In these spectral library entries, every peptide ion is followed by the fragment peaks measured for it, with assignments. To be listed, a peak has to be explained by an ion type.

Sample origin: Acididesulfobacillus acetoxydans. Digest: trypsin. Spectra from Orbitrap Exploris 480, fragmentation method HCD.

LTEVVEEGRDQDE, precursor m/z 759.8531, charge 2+
102.056|0.07 "immonium E"
187.145|0.16 "a2"
197.130|0.28 "b2-H2O"
201.125|0.11 "internal EV-CO"
215.139|0.20 "b2"
229.119|0.11 "internal EV"
231.099|0.10 "internal TE"
326.174|0.43 "b3-H2O"
330.167|0.15 "internal TEV"
344.184|0.29 "b3"
415.257|0.10 "a4"
425.244|0.06 "b4-H2O"
443.251|0.25 "b4"
719.301|0.36 "y6"
830.332|0.11 "y7-H2O"
848.340|0.38 "y7"
959.372|0.15 "y8-H2O"
977.385|0.83 "y8"
1076.455|1.00 "y9"
1175.522|0.33 "y10"
1304.567|0.24 "y11"
1405.612|0.08 "y12"
Confidence in the match: confident

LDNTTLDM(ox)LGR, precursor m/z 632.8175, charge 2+
175.120|0.58 "y1"
201.124|1.00 "a2"
229.119|0.69 "b2"
343.164|0.27 "b3"
492.260|0.23 "y4"
510.255|0.22 "y9-NH3^2"
543.291|0.24 "y5-CH4SO"
567.769|0.41 "y10-NH3^2"
607.289|0.60 "y5"
656.378|0.30 "y6-CH4SO"
720.374|0.68 "y6"
757.427|0.35 "y7-CH4SO"
821.426|0.99 "y7"
922.467|0.29 "y8"
1036.510|0.27 "y9"
1151.552|0.29 "y10"
Confidence in the match: confident

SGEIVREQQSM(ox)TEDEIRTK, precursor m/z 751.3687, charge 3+
102.056|0.27 "immonium E"
145.062|0.35 "b2"
274.105|0.94 "b3"
359.193|0.15 "a4"
387.188|0.32 "b4"
404.262|0.23 "y3"
487.254|0.22 "y8-H2O^2"
496.257|0.22 "y8^2"
514.270|0.19 "b9^2"
517.349|0.30 "y4"
548.776|0.16 "b10-H2O^2"
557.778|0.24 "b10^2"
569.777|0.14 "y9^2"
613.288|0.26 "y10^2"
642.358|0.21 "b6"
646.395|0.37 "y5"
730.038|1.00 "p-CH4SO^3"
745.367|0.40 "p-H2O^3"
745.698|0.78 "p-NH3^3"
761.421|0.84 "y6"
771.408|0.23 "b7"
851.931|0.14 "y14-CH4SO^2"
872.461|0.14 "y7-H2O"
883.928|0.37 "y14^2"
890.465|0.66 "y7"
899.462|0.59 "b8"
901.459|0.36 "y15-CH4SO^2"
924.958|0.18 "y15-NH3^2"
933.461|0.58 "y15^2"
958.005|0.14 "y16-CH4SO^2"
990.003|0.30 "y16^2"
990.505|0.45 "y16^2 iso1"
991.510|0.97 "y8"
1027.525|0.51 "b9"
1074.541|0.15 "y9-CH4SO"
1114.552|0.26 "b10"
1138.544|0.19 "y9"
1225.580|0.23 "y10"
Confidence in the match: confident